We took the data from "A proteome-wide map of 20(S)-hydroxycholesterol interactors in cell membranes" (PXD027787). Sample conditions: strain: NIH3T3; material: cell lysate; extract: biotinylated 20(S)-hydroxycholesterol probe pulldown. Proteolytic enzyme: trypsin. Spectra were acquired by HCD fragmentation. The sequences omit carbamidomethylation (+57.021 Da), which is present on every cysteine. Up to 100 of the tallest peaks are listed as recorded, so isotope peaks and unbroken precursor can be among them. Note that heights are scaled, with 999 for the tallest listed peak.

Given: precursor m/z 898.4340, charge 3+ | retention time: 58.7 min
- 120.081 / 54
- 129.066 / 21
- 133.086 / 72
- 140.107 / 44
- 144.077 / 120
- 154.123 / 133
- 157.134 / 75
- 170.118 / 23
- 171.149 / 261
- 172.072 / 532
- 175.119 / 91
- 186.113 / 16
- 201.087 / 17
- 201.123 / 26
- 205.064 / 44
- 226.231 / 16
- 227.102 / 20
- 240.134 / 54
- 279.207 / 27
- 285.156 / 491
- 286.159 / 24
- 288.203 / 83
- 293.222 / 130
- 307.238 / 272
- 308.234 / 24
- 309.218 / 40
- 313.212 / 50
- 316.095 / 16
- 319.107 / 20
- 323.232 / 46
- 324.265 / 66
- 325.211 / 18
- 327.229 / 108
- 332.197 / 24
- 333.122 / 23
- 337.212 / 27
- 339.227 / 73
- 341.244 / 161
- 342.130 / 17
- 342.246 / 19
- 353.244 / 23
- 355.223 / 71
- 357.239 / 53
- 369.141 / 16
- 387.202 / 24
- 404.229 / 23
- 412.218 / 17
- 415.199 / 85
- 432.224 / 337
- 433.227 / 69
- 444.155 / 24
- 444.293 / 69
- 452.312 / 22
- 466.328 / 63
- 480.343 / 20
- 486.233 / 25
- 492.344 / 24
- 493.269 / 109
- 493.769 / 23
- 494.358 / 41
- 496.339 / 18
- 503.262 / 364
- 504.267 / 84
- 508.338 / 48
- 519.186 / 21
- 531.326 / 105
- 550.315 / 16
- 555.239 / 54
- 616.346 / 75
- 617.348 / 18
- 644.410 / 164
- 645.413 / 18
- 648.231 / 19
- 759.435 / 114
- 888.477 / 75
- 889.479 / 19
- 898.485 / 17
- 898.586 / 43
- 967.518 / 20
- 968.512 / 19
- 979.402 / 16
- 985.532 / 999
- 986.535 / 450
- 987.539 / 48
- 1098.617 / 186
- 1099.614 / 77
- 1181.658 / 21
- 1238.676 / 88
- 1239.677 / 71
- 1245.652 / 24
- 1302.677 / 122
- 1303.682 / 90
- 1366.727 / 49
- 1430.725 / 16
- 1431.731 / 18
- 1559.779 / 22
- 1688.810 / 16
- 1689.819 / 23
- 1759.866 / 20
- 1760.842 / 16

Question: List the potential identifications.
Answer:
1. [+43.0058]-QLFALSCAAEEQGM[+15.9949]LPEDLSGVIR, probability 90%

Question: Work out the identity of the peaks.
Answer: 120.081 immonium F, 144.077 a1, 172.072 b1, 175.119 y1, 201.087 internal AE, 201.123 internal LS, 205.064 internal GM[+15.9949], 227.102 internal PE, 285.156 b2, 286.159 b2 iso1, 288.203 y2, 319.107 internal SCA, 332.197 internal LFA, 333.122 internal QGM[+15.9949], 342.130 internal PED, 404.229 a3, 415.199 b3-NH3, 432.224 b3, 433.227 b3 iso1, 444.293 y4, 486.233 b4-NH3, 493.269 y9 2+, 493.769 y9 2+ iso1, 503.262 b4, 504.267 b4 iso1, 531.326 y5, 616.346 b5, 617.348 b5 iso1, 644.410 y6, 645.413 y6 iso1, 759.435 y7, 888.477 y8, 889.479 y8 iso1, 967.518 y9-H2O, 985.532 y9, 986.535 y9 iso1, 987.539 y9 iso2, 1098.617 y10, 1099.614 y10 iso1, 1181.658 y11-CH4SO, 1238.676 y12-CH4SO, 1239.677 y12-CH4SO iso1, 1245.652 y11, 1302.677 y12, 1303.682 y12 iso1, 1366.727 y13-CH4SO, 1430.725 y13, 1431.731 y13 iso1, 1559.779 y14, 1688.810 y15, 1689.819 y15 iso1, 1759.866 y16

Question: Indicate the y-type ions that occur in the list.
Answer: y1, y2, y4, y5, y6, y7, y8, y9, y10, y11, y12, y13, y14, y15 and y16.

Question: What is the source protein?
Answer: Guanine nucleotide-binding protein G(i) subunit alpha-2 (Gnai2, P08752), residues 106 to 129.

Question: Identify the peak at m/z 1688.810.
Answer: The ion observed at m/z 1688.810 is y15. It represents the last 15 residues (EEQGMLPEDLSGVIR), charge 1+.